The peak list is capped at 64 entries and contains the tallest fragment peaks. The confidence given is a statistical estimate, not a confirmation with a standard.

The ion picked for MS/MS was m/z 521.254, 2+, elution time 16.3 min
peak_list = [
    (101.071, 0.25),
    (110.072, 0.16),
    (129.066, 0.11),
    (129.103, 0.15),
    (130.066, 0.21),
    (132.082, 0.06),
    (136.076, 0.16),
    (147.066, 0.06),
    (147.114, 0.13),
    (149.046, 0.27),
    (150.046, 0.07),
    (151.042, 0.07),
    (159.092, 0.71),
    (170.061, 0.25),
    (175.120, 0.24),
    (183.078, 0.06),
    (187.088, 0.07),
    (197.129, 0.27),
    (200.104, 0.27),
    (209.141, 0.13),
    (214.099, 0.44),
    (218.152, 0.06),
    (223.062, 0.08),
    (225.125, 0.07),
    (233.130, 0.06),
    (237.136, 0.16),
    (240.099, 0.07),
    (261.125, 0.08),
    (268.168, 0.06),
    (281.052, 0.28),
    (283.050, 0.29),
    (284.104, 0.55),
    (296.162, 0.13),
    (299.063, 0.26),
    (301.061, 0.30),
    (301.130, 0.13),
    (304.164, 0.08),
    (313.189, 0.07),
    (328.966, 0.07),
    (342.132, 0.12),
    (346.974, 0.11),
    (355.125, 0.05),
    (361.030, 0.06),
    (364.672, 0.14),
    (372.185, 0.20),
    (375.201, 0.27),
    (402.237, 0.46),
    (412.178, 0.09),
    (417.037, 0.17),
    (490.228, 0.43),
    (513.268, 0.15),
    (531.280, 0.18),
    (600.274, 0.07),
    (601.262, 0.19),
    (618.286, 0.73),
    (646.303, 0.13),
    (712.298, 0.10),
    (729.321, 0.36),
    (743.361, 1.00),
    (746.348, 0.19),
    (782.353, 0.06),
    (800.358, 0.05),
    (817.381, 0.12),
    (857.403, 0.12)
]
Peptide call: (pyro)-QIAQQDAER, 0.99
PTMs: cyclisation to pyroglutamate on the N-terminus; Chemical formula: C42H68N14O17; Calculated monoisotopic mass: 1040.4887 Da; Backbone bonds with an ion: 7 of 8; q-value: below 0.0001; Observed mass: 1040.493 Da; Stretches of unproven order: Q1-I2
Labelled peaks: {"y1": 175.120, "y2": 304.164, "y3": 375.201, "y4": 490.228, "y5": 618.286, "y6": 746.348, "y7": 817.381, "b2": 225.125, "b3": 296.162, "y5-18": 600.274, "y5-17": 601.262, "y6-17": 729.321, "y6-18^2": 364.672, "y7-17": 800.358, "a2": 197.129, "a3": 268.168, "int(IAQ)": 313.189, "imm(Q)": 101.071}

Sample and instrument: The sample is from Saccharomyces cerevisiae. Experimental condition: material: mitochondria; genotype: wild type; method: Orbitrap Exploris 480, DDA positive mode. Protease: trypsin. Which fragmentation method? HCD.